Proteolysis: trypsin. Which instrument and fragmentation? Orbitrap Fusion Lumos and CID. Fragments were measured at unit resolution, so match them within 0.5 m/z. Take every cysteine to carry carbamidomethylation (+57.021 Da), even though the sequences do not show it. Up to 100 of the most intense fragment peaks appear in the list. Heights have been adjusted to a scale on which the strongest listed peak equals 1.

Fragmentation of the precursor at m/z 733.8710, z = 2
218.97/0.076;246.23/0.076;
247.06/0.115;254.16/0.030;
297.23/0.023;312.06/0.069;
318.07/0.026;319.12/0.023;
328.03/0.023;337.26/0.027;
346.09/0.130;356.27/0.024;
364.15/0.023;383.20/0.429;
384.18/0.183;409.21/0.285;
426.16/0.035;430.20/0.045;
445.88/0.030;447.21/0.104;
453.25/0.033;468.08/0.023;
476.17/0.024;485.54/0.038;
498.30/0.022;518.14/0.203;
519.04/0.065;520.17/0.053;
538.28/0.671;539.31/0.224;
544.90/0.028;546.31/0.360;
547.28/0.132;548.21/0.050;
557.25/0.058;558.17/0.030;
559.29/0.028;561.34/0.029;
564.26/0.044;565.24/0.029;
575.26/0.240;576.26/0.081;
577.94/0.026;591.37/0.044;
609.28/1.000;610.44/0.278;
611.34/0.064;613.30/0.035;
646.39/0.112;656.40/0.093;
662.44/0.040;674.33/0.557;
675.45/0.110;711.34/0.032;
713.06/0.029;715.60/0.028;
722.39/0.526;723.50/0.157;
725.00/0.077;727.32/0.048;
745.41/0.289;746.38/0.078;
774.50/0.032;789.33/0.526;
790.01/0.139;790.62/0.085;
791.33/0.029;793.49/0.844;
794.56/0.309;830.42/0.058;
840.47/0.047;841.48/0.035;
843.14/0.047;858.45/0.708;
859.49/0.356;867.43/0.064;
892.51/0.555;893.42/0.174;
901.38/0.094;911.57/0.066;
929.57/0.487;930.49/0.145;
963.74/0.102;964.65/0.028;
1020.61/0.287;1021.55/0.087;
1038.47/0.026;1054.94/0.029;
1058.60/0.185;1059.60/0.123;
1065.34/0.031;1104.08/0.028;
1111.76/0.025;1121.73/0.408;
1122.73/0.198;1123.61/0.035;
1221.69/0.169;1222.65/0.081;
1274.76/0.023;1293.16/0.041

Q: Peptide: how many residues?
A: 14 residues in total.

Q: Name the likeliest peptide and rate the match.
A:
- DMVTGAVALAEYAR: confident, 99%

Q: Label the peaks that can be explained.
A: y5 = 609.28; y7 = 793.49; b9 = 858.45; y4 = 538.28; b7 = 674.33; y8 = 892.51; y6 = 722.39; b10 = 929.57; y11 = 1121.73; b9 isotope = 859.49; y7 isotope = 794.56; b8 = 745.41; y10 = 1020.61; y3 = 409.21; y5 isotope = 610.44; b6 = 575.26; y4 isotope = 539.31; y11 isotope = 1122.73; b11 = 1058.60; y8 isotope = 893.42; b12 = 1221.69; y6 isotope = 723.50; b10 isotope = 930.49; b3 = 346.09; b11 isotope = 1059.60; b2 = 247.06; a7 = 646.39; b7 isotope = 675.45; b4 = 447.21; y9 = 963.74; b7-H2O = 656.40; y10 isotope = 1021.55; b6 isotope = 576.26; b12 isotope = 1222.65; b8 isotope = 746.38; y2 = 246.23; b10-H2O = 911.57; b6-H2O = 557.25; a9 = 830.42; b8-H2O = 727.32; b9-H2O = 840.47; y5-H2O = 591.37; y11^2 = 561.34; y9 isotope = 964.65; a3 = 318.07; a5 = 476.17

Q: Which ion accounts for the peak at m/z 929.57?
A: It is b10 at m/z 929.57: the first 10 residues (DMVTGAVALA), charge 1+.

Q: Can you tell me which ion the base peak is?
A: The annotation at m/z 609.28 is y5, which stands for the last 5 residues (AEYAR), charge 1+.

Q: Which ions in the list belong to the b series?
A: b2, b3, b4, b6, b7, b8, b9, b10, b11 and b12.